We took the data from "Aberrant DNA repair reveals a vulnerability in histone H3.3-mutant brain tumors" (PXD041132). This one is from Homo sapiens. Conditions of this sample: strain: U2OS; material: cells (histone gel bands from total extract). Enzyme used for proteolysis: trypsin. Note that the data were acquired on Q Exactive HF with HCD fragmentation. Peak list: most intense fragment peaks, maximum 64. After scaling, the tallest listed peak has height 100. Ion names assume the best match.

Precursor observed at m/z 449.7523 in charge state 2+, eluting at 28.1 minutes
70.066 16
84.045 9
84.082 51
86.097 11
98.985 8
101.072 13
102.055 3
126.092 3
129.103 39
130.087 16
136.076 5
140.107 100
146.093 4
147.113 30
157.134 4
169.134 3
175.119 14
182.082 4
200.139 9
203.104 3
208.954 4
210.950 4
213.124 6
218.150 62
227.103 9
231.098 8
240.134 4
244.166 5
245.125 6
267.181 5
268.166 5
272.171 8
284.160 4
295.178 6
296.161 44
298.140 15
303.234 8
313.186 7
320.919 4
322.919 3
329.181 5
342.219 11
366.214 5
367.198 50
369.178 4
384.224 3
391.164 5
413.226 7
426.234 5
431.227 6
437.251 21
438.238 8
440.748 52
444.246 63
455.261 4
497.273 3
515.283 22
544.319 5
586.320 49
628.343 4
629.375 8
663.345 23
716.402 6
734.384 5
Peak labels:
147.113: y1 +K
218.150: y2 +A
444.246: y4 +PE
515.283: y5 +A
586.320: y6 +A
313.186: b2 +QK[Propionyl]
384.224: b3 +A
455.261: b4 +A
129.103: y1-H2O
130.087: y1-NH3
200.139: y2-H2O
329.181: y3-H2O
426.234: y4-H2O
497.273: y5-H2O
295.178: b2-H2O
296.161: b2-NH3
366.214: b3-H2O
367.198: b3-NH3
437.251: b4-H2O
438.238: b4-NH3
663.345: b6-H2O
734.384: b7-H2O
101.072: a1
440.748: precursor-H2O^2+
227.103: int. PE
240.134: int. AAP
298.140: int. APE
369.178: int. AAPE
70.066: P immonium
84.045: E-H2O immonium
84.082: K-NH3 immonium
102.055: E immonium
Matches:
1. QK[Propionyl]AAPEAK (confidence 0.90)
PTMs: propionylation on K2; Chemical formula: C39H67N11O13; Calculated mass: 897.4920 Da; Share of listed intensity explained: 70%; Source protein: Nucleolin (NCL, P19338); Neutral mass: 897.490 Da; Stretches of unproven order: Q1-K2, P5-E6